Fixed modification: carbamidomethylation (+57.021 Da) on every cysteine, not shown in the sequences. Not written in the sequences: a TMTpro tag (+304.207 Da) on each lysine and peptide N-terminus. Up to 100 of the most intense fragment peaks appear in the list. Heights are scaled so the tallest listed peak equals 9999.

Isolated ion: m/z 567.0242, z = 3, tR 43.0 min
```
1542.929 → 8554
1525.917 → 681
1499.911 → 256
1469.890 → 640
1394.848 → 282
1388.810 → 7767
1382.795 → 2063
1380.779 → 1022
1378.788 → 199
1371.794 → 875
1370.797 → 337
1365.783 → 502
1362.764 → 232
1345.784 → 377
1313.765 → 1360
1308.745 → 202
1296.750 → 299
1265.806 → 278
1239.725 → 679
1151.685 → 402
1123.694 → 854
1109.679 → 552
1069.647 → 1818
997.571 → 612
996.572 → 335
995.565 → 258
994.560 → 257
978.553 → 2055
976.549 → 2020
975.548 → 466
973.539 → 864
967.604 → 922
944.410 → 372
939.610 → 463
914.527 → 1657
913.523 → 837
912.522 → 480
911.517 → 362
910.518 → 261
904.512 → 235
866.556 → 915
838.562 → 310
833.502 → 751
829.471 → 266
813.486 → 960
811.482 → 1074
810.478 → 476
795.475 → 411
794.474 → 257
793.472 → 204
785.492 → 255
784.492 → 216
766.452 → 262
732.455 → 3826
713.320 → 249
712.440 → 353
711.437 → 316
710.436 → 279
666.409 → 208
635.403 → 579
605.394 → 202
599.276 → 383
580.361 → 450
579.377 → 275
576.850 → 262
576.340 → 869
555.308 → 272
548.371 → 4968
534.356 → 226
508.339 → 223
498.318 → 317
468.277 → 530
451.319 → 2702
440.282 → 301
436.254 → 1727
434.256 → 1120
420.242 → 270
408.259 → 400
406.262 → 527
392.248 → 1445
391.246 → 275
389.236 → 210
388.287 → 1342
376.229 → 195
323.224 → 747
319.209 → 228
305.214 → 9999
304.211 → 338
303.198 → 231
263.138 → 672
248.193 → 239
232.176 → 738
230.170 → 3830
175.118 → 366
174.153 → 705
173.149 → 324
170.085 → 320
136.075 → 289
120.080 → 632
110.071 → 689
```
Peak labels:
451.319	y1
548.371	y2
635.403	y3
732.455	y4
833.502	y5
1265.806	y6
434.256	b1
866.556	b2
967.604	b3
1151.685	b5
406.262	a1
838.562	a2
939.610	a3
1123.694	a5
305.214	cleaved tag
Match: EKTPSPK, 99%
Formula: C58[13C]21H134N12[15N]6O21
Theoretical neutral mass: 1698.0498 Da
Mass error: +0.6 ppm
Share of listed intensity explained: 30%
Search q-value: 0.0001
From protein: Nuclear ubiquitous casein and cyclin-dependent kinase substrate 1 (Nucks1, Q80XU3)
Precursor neutral mass: 1698.051 Da

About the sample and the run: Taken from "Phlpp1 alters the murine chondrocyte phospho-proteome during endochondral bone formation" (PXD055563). Sample origin: Mus musculus. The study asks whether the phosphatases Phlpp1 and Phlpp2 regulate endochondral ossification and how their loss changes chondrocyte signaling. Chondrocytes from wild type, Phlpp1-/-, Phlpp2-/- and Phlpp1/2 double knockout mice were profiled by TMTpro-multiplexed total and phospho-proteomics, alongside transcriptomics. The sample: material: chondrocytes; extract: total protein (unenriched); fraction: 11. Protease for the digest: trypsin. The spectra were recorded on Orbitrap Fusion Lumos.